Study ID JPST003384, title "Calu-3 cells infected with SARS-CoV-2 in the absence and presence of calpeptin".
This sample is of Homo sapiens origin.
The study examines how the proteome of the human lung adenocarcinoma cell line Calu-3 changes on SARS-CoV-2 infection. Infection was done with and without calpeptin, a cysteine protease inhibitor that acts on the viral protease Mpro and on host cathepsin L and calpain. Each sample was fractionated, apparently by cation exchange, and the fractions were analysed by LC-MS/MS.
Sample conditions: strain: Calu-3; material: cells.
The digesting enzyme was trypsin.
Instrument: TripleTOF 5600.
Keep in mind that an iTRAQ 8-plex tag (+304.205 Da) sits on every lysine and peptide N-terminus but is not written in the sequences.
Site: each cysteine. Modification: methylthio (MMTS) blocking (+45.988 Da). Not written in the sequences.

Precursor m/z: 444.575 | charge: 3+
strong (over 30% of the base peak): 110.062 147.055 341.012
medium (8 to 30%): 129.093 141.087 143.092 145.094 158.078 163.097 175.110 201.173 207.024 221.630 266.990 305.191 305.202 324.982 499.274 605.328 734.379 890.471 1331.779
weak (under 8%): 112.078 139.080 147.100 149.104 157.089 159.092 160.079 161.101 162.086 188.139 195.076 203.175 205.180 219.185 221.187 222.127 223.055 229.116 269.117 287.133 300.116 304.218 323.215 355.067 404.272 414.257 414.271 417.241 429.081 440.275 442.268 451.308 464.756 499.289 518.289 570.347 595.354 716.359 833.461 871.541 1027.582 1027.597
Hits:
  HGVESTLER (90%)
Chemical formula: C49[13C]7H94N17[15N]O19
Theoretical neutral mass: 1330.7148 Da
Matched intensity: 12%
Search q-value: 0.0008
Ion assignments:
mz,ion
417.241,y3 +LER
518.289,y4 +T
605.328,y5 +S
734.379,y6 +E
890.471,y8 +GV
442.268,b1 +H
499.289,b2 +G
287.133,y2-NH3
716.359,y6-H2O
414.271,a1